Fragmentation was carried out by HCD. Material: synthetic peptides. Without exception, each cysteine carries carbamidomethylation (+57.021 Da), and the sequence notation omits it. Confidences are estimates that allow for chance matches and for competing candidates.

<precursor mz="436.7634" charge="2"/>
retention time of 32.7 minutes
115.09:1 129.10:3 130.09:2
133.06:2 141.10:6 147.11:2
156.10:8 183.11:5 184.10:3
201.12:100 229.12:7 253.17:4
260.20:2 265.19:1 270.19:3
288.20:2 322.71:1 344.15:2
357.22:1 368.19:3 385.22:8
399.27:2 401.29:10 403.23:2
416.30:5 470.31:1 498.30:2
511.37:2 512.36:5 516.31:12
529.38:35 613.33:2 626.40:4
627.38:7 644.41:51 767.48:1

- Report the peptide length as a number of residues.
  It has 7 residues.

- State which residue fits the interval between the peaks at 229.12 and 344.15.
  The spacing comes out at 115.03. That corresponds to aspartate (D), residue mass 115.03.

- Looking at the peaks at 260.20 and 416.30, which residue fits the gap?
  A difference of 156.10 is observed; it matches arginine (R), residue mass 156.10.

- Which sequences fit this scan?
  DIDLRLK
Match probability: 99%

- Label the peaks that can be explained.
  129.10 = y1-18, 130.09 = y1-17, 147.11 = y1, 201.12 = a2, 229.12 = b2, 260.20 = y2, 265.19 = y4^2+, 270.19 = int. LR, 322.71 = y5^2+, 344.15 = b3, 385.22 = int. DLR, 399.27 = y3-17, 416.30 = y3, 498.30 = int. IDLR, 511.37 = y4-18, 512.36 = y4-17, 529.38 = y4, 613.33 = b5, 626.40 = y5-18, 627.38 = y5-17, 644.41 = y5

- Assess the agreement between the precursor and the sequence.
  The calculated m/z comes out at 436.7636, for an error of -0.5 ppm.

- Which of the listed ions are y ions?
  y1, y2, y3, y4 and y5.

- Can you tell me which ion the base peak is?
  Peak m/z 201.12 -> a2: the first 2 residues (DI), charge 1+, minus CO.